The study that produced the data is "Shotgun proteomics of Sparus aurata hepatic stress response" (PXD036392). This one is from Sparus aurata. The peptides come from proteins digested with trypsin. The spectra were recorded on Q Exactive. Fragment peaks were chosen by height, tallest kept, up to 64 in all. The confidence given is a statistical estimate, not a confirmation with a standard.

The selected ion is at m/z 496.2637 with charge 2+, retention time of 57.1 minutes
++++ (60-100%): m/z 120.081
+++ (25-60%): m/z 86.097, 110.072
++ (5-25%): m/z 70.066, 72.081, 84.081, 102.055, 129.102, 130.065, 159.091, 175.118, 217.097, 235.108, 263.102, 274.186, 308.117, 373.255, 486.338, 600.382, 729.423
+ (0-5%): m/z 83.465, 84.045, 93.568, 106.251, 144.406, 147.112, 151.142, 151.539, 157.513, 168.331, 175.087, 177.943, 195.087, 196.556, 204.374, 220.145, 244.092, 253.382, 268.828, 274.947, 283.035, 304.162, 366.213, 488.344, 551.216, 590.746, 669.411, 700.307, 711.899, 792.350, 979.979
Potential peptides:
- FDENIVVR (high)
Molecular formula: C44H70N12O14
Precursor error: -0.6 ppm
Explained intensity: 56%
Backbone bonds with an ion: 6 of 7
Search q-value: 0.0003
Annotation: 175.118 = y1; 274.186 = y2; 373.255 = y3; 486.338 = y4; 600.382 = y5; 729.423 = y6; 263.102 = b2; 235.108 = a2; 244.092 = EN internal; 72.081 = imm. V; 84.045 = imm. E-H2O; 86.097 = imm. L/I; 102.055 = imm. E; 120.081 = imm. F